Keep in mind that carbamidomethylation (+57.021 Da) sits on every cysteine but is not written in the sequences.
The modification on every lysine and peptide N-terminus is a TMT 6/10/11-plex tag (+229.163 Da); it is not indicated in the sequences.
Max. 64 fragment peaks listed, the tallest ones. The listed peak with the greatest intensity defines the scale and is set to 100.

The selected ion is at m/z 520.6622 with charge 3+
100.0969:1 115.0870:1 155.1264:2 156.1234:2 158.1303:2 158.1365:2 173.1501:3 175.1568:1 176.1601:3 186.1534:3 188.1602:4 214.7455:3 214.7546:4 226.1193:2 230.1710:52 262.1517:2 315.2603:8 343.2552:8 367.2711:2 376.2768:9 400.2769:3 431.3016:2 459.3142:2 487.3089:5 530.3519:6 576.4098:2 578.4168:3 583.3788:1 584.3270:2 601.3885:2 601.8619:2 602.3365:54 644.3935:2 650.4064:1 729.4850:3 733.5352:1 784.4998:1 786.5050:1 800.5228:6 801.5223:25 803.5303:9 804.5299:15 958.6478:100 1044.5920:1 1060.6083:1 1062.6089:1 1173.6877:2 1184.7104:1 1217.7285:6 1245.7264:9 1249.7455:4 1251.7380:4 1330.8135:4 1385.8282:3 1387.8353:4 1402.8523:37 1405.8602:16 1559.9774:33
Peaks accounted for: 226.1193 = internal PQ, 230.1710 = intact tag, 315.2603 = a1, 343.2552 = b1, 367.2711 = y2^2+, 376.2768 = y1, 400.2769 = b2, 431.3016 = y3^2+, 459.3142 = a3, 487.3089 = b3, 583.3788 = internal PQK, 584.3270 = b4-18, 602.3365 = b4, 733.5352 = y2, 958.6478 = y4, 1184.7104 = b7, 1217.7285 = y7, 1559.9774 = prec
Best match: LGSDPQKK
Probability correct: 0.99
Chemical formula: C61[13C]12H125N14[15N]3O19
Calculated monoisotopic mass: 1558.9651 Da
Precursor mass error: -0.2 ppm
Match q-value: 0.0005
Source protein: Cytosolic non-specific dipeptidase (CNDP2, Q96KP4)
Position in protein: 85-92
Protein's organism: Homo sapiens
Observed mass: 1558.965 Da

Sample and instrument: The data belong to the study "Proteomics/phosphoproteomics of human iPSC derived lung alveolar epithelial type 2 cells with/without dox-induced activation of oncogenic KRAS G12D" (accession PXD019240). Organism: Homo sapiens. Recorded for this sample: strain: iPSC line with NKX2-1 GFP and SFTPC tdTomato reporters; material: iPSC-derived alveolar epithelial type 2 cells; genotype: doxycycline-inducible KRAS G12D in AAVS1; extract: whole proteome; tmt mix: doxycycline vs vehicle. Digested with trypsin. The instrument in this experiment was Q Exactive HF-X. Fragments with a clear isotope pattern were recalculated as singly charged ions.